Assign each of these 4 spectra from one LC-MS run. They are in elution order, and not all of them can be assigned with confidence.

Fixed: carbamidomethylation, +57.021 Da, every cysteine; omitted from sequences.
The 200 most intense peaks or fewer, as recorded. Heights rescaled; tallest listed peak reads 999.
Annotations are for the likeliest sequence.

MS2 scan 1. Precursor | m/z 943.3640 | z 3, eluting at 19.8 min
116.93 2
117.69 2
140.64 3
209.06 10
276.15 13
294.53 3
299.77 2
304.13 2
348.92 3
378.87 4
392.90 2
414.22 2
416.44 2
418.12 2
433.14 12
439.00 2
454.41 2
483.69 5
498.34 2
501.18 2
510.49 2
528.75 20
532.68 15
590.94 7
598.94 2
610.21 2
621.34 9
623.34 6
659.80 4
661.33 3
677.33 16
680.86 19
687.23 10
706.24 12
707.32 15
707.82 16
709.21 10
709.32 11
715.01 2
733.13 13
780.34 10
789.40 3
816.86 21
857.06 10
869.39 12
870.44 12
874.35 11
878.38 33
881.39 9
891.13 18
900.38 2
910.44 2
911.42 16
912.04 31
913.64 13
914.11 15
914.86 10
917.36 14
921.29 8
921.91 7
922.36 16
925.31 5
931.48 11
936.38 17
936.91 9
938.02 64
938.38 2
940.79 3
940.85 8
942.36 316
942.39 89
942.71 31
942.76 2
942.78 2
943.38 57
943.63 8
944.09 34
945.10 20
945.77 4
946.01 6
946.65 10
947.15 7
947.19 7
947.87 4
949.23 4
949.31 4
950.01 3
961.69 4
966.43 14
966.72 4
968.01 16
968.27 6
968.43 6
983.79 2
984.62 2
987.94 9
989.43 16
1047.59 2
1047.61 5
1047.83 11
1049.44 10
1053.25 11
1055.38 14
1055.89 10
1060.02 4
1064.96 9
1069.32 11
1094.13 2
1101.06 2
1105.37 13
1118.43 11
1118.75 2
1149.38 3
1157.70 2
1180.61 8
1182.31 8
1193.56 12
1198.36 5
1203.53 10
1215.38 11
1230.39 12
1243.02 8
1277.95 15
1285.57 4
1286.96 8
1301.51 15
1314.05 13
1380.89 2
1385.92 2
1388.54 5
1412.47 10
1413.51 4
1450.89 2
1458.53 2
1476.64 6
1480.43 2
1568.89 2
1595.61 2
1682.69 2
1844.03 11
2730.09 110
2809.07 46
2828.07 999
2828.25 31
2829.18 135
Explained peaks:
276.15: y2
621.34: b5
687.23: y5
921.91: b16-H2O(2+)
968.27: y7
987.94: b17(2+)
1047.83: y17(2+)
1055.38: y18-H3PO4(2+)
1069.32: y8
1180.61: b10
1198.36: y9
1277.95: y21-NH3(2+)
1301.51: y22-H3PO4(2+)
2828.07: precursor
Proposed sequence: KQQHVISTEEGDM(ox)METNS(ph)T(ph)DDEK (confidence 25%); KQQHVISTEEGDMM(ox)ETNS(ph)T(ph)DDEK (confidence 25%); KQQHVISTEEGDM(ox)MET(ph)NST(ph)DDEK (confidence 20%); KQQHVISTEEGDM(ox)MET(ph)NS(ph)TDDEK (confidence 10%)
Neutral mass: 2827.070 Da

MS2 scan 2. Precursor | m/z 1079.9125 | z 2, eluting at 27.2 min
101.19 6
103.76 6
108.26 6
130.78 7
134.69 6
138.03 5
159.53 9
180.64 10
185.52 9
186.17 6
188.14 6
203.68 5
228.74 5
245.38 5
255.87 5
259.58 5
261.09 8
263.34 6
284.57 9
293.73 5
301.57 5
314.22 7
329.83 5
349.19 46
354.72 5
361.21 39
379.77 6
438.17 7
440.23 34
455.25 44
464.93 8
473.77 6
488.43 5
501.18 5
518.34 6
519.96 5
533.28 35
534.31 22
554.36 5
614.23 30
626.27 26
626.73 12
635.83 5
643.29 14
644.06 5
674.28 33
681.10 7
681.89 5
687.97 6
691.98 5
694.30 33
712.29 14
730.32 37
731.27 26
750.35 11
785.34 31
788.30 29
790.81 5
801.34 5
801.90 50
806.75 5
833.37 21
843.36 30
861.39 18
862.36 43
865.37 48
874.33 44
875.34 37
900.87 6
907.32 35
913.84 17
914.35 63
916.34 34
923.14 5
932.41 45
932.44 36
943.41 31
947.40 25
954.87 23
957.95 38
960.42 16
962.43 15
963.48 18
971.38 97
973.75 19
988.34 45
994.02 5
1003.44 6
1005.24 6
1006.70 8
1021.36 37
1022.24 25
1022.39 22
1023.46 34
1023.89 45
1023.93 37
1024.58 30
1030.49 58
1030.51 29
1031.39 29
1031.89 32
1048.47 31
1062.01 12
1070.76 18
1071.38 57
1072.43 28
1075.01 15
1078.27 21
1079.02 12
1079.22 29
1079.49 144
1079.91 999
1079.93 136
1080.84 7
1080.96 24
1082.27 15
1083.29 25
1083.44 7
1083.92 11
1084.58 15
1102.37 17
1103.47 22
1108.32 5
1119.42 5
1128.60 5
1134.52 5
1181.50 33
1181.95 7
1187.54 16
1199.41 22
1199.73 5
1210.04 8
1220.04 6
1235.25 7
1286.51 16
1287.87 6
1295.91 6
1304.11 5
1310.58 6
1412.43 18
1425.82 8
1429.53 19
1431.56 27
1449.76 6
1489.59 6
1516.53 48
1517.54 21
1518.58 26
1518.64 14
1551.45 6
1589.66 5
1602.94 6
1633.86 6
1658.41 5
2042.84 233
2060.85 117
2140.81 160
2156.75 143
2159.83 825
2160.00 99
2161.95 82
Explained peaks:
349.19: y3
533.28: y5
643.29: b6
730.32: b7
843.36: b8-H2O
874.33: y8
875.34: y8+i
913.84: y17(2+)
932.44: a9
943.41: b9-NH3
960.42: b9
1079.91: precursor(2+)
1187.54: b12-H3PO4
1199.41: y11
1429.53: y13
1516.53: y14
1517.54: y14+i
Proposed sequence: SMNPNVSMVS(ph)SASSS(ph)PSSSR (confidence 40%); SMNPNVSMVSS(ph)ASSS(ph)PSSSR (confidence 20%); SMNPNVSMVS(ph)SASS(ph)SPSSSR (confidence 5%); SMNPNVSMVS(ph)SAS(ph)SSPSSSR (confidence 5%)
Neutral mass: 2157.810 Da

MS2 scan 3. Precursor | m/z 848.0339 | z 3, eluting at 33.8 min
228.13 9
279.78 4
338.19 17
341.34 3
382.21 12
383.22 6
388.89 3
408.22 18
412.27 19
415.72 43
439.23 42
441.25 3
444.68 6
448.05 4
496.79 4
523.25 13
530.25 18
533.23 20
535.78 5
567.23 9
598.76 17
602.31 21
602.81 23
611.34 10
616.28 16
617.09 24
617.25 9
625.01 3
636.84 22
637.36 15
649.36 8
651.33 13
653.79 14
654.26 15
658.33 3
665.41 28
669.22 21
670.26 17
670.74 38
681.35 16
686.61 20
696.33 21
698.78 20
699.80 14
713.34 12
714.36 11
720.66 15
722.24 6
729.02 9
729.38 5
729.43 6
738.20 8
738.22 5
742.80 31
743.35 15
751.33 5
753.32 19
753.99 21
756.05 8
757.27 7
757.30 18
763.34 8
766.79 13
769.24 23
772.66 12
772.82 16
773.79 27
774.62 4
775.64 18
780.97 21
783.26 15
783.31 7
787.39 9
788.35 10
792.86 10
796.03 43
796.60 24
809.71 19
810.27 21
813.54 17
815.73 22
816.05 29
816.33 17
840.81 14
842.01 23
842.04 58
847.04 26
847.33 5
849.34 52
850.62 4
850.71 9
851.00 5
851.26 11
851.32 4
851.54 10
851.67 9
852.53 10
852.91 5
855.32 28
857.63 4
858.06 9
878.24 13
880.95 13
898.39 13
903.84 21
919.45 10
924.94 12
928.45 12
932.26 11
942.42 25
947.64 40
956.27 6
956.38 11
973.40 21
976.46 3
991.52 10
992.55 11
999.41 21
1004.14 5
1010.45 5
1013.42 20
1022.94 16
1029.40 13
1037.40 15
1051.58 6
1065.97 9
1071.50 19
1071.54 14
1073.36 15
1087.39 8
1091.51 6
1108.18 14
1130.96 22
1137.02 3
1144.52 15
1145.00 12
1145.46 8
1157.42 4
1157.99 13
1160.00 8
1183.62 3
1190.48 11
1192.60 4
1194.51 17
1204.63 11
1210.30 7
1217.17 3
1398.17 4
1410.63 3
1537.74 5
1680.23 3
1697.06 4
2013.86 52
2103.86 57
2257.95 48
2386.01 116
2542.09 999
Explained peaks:
228.13: b3
382.21: b5
439.23: b6
530.25: y4
535.78: b12-H2O(2+)
602.31: b13(2+)
602.81: b13(2+)+i
649.36: b8
840.81: y13(2+)
842.04: precursor-H2O(3+)
898.39: y15-H3PO4(2+)
942.42: b18(2+)
991.52: b11
1071.54: b12-NH3
1144.52: y21-H3PO4(2+)
1157.99: y20(2+)
2103.86: y17
2257.95: y19
2386.01: y21
2542.09: precursor
Proposed sequence: GVAGPGPIGREPDPDS(ph)DWEPEER (confidence 99%)
Monoisotopic mass: 2541.0809 Da
Precursor error: -0.4 ppm
Matched intensity: 45%
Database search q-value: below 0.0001
Neutral mass: 2541.080 Da

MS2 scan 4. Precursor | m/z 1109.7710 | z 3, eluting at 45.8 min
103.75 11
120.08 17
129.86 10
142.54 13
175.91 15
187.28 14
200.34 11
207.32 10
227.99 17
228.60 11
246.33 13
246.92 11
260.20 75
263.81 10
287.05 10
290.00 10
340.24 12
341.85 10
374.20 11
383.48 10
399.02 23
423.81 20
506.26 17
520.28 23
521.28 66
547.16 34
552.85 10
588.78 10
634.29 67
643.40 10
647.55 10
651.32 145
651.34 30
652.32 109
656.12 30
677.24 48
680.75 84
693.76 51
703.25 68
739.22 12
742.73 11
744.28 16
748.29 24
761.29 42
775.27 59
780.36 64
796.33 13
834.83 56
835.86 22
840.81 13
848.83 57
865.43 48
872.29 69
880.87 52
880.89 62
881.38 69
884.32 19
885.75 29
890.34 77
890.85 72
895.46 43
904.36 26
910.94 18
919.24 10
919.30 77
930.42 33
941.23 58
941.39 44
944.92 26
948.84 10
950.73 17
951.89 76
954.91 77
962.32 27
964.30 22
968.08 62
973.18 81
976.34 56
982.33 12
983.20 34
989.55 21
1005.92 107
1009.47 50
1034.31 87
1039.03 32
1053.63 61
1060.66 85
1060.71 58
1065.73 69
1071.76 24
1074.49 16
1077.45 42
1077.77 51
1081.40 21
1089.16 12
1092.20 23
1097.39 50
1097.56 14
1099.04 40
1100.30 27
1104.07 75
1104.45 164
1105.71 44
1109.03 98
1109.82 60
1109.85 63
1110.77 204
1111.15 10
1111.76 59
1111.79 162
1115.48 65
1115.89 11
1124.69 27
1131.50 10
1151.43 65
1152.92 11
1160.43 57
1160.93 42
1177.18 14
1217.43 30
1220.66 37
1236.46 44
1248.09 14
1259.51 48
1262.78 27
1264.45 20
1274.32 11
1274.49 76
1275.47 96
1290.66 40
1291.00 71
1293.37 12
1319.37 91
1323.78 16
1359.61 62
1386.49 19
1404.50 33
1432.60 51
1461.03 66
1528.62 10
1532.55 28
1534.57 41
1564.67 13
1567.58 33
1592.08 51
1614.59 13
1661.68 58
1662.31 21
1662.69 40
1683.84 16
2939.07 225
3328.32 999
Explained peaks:
260.20: y2
520.28: y4
634.29: y5-NH3
651.32: y5
652.32: y5+i
693.76: b12-H2O(2+)
744.28: b6
775.27: b13-H2O(2+)
780.36: y6
880.87: y14(2+)
881.38: b15-H2O(2+)
1005.92: y16(2+)
1151.43: b19-H2O(2+)
1160.43: b19(2+)
1160.93: b19(2+)+i
1274.49: b21(2+)
1386.49: b12-H2O
1404.50: b12
1534.57: b25(2+)
1567.58: b13
1661.68: y13
1662.69: y13+i
Proposed sequence: HLS(ph)PNDNENDTSYVIES(ph)DEDLEMEMLK (confidence 70%); HLS(ph)PNDNENDTS(ph)YVIESDEDLEMEMLK (confidence 5%); HLS(ph)PNDNENDTSY(ph)VIESDEDLEMEMLK (confidence 5%)
Neutral mass: 3326.291 Da

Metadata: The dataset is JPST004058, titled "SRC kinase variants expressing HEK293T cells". The sample is from Homo sapiens. Experimental condition: strain: HEK293T; material: cell lysate; extract: TiO2 phosphopeptide enrichment; genotype: GFP only (control). Peptides were produced with trypsin as the protease.